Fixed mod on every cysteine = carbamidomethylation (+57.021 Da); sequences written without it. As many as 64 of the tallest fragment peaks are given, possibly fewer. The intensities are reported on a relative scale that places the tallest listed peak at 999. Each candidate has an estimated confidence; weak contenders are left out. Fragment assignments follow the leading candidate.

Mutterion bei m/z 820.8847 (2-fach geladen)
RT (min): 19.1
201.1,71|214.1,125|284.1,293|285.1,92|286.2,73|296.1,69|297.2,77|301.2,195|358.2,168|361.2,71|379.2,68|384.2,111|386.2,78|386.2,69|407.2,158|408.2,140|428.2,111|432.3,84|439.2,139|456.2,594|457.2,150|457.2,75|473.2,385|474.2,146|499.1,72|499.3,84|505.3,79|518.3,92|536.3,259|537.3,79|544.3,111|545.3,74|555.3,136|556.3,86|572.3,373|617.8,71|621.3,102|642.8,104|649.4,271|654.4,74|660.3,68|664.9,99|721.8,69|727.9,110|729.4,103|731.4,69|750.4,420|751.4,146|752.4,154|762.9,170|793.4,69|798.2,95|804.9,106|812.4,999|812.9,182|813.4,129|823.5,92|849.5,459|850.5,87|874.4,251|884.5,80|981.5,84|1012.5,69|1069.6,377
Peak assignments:
| m/z | ion |
|---|---|
| 456.2 | b4-NH3 |
| 849.5 | y7 |
| 750.4 | y6 |
| 473.2 | b4 |
| 1069.6 | y9 |
| 572.3 | b5 |
| 284.1 | b2-NH3 |
| 649.4 | y5 |
| 536.3 | y4 |
| 874.4 | b8-NH3 |
| 301.2 | b2 |
| 358.2 | b3 |
| 407.2 | y3 |
| 457.2 | b4-NH3 13C |
| 474.2 | b4 13C |
| 751.4 | y6 13C |
| 555.3 | b5-NH3 |
| 544.3 | a5 |
| 727.9 | y13^2 |
| 850.5 | y7 13C |
| 537.3 | y4 13C |
| 1012.5 | y8 |
Putative peptide: WNGDVGYVTLEEMK
Posterior probability: 99%
Modifications: none; Chemical formula: C73H109N17O24S; Precursor mass error: -0.2 ppm; Cleavages seen: 11 of 13; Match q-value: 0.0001; Source protein: Uncharacterized oxidoreductase AIM33 (AIM33, Q04516); Residues: 250-263; Observed mass: 1639.755 Da; Order not shown by the fragments: E12-K14

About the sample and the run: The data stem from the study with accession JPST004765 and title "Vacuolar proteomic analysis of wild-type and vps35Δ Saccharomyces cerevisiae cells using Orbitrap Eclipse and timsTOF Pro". The sample is from Saccharomyces cerevisiae. The sample: strain: BY4741; material: isolated vacuoles; genotype: vps35 deletion; time: stationary phase. Proteins were proteolysed with trypsin. Low-resolution MS/MS; allow 0.5 m/z on fragment masses.